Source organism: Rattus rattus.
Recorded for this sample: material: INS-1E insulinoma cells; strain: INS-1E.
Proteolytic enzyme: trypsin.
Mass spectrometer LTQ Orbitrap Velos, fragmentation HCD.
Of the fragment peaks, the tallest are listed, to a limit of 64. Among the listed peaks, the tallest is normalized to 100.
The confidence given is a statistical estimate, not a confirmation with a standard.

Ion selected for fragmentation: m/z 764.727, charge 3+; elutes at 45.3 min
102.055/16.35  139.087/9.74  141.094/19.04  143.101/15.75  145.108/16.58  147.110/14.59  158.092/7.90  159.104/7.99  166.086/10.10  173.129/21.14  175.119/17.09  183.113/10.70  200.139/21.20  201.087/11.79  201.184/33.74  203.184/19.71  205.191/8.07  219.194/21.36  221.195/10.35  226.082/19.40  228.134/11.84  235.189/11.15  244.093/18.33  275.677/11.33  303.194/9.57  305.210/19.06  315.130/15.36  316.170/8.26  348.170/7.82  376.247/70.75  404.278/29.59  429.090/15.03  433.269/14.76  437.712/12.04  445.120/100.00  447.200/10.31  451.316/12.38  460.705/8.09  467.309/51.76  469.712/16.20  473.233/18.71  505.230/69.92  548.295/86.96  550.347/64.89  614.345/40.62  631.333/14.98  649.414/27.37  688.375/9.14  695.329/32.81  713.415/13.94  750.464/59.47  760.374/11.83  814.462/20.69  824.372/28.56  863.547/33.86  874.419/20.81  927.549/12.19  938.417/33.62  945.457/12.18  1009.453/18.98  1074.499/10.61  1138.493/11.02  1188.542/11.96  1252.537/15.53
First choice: (itraq8)-AGDM(ox)ENAENILTVM(diox)K(itraq8)
Match probability: 90%
Mods: an iTRAQ 8-plex tag on the N-terminus, oxidation on M4, dioxidation on M14 and an iTRAQ 8-plex tag on K15 | Share of listed intensity explained: 38% | Bonds covered: 14 of 14 | From protein: Leucine-rich PPR motif-containing protein, mitochondrial (Lrpprc, F1LM33) | Residues: 250-264 | Neutral mass: 2291.159 Da | Residues the ladder does not order: none
Peak annotations: 102.055 [imm E] | 305.210 [whole tag] | 315.130 [int. ENA] | 376.247 [b1] | 433.269 [b2] | 451.316 [y1] | 548.295 [b3] | 614.345 [y2] | 631.333 [b4-CH4SO] | 695.329 [b4] | 713.415 [y3] | 760.374 [b5-CH4SO] | 814.462 [y4] | 824.372 [b5] | 874.419 [b6-CH4SO] | 927.549 [y5] | 938.417 [b6] | 945.457 [b7-CH4SO] | 1009.453 [b7] | 1074.499 [b8-CH4SO] | 1138.493 [b8] | 1188.542 [b9-CH4SO] | 1252.537 [b9]